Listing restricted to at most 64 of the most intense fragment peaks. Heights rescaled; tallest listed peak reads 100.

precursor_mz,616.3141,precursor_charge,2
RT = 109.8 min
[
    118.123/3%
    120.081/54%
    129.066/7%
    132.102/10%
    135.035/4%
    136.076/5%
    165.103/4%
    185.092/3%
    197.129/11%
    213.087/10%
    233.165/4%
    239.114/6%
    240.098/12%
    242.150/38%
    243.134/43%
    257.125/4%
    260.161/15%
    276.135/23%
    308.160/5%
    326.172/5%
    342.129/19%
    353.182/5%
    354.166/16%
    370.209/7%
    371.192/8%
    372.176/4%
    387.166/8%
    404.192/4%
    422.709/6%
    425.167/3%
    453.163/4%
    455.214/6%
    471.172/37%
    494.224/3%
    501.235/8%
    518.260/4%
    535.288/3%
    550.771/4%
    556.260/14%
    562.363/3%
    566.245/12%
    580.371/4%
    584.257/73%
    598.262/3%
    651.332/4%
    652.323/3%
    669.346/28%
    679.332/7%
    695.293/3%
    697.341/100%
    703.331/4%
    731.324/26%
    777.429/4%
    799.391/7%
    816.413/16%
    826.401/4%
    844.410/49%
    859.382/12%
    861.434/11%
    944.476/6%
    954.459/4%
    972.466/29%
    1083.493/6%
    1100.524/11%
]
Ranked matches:
1. LPDEEIFQQL [very strong]
Mods: none
Elemental formula: C56H86N12O19
Monoisotopic mass: 1230.6132 Da
Mass error: +0.3 ppm
Precursor neutral mass: 1230.614 Da
Ion assignments: 132.102 y1 +L | 260.161 y2 +Q | 535.288 y4 +FQ | 326.172 b3 +LPD | 455.214 b4 +E | 584.257 b5 +E | 697.341 b6 +I | 844.410 b7 +F | 972.466 b8 +Q | 1100.524 b9 +Q | 242.150 y2-H2O | 243.134 y2-NH3 | 370.209 y3-H2O | 371.192 y3-NH3 | 518.260 y4-NH3 | 308.160 b3-H2O | 566.245 b5-H2O | 679.332 b6-H2O | 826.401 b7-H2O | 954.459 b8-H2O | 1083.493 b9-NH3 | 556.260 a5 | 669.346 a6 | 816.413 a7 | 944.476 a8 | 185.092 internal PD-CO | 213.087 internal PD | 257.125 internal QQ | 276.135 internal FQ | 342.129 internal PDE | 354.166 internal EEI-H2O | 372.176 internal EEI | 404.192 internal FQQ | 471.172 internal PDEE | 731.324 internal PDEEIF | 120.081 imm(F)

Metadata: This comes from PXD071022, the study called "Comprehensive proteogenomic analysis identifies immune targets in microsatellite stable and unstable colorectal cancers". The biological material was derived from Homo sapiens. Conditions of this sample: material: primary tumor tissue (rectum); clinical group: rectum adenocarcinoma; extract: HLA class I peptides (W6/32 immunoprecipitation). Proteolytic digestion was not part of the sample preparation. Recorded on Orbitrap Ascend.